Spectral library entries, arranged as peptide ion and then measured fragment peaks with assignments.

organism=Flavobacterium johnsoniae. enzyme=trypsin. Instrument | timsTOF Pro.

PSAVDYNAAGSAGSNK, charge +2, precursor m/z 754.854
327.196|1
355.197|1 [b4]
452.213|1 [b5-H2O]
470.219|3 [b5]
477.251|1
488.320|1
563.249|1
605.292|1 [a6]
620.303|3 [y7]
633.289|2 [b6]
662.818|1 [y14^2+]
691.331|4 [y8]
745.841|1 [prec-H2O^2+]
746.340|2 [prec-NH3^2+]
762.370|5 [y9]
876.412|6 [y10]
1039.492|3 [y11]
1154.504|7 [y12]
1253.578|2 [y13]
1508.698|100 [prec]
How sure: 99%

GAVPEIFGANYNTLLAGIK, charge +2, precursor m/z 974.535
244.130|2
383.194|1
388.256|2 [y4]
402.227|2
425.244|2
449.204|2
454.305|2
463.201|1
466.243|3
501.337|2 [y5]
523.283|4
567.314|11 [b6]
574.252|2
574.335|2
585.366|1
598.334|3
614.433|3 [y6]
615.308|4
631.294|2
635.426|2
676.304|4
677.859|2
681.340|2
696.303|1
712.394|2
714.381|5 [b7]
716.384|3
729.342|3
733.422|10
748.405|4
750.339|2
772.397|3
815.803|2
835.417|4
839.935|2
842.435|2 [b9]
846.515|5
851.454|2
861.471|4
861.971|11
863.430|12
910.999|4
917.498|2
920.440|1
926.424|2
958.515|2
966.515|5
977.016|5
992.562|3 [y9]
1032.599|2
1089.610|13 [y10-NH3]
1108.411|2
1177.649|2 [y11]
1201.588|2
1202.681|3
1219.583|7
1234.695|6 [y12]
1238.687|2
1241.704|2
1259.705|2
1381.763|3 [y13]
1720.931|90 [y16]
1947.974|43
1951.011|100
How sure: 99%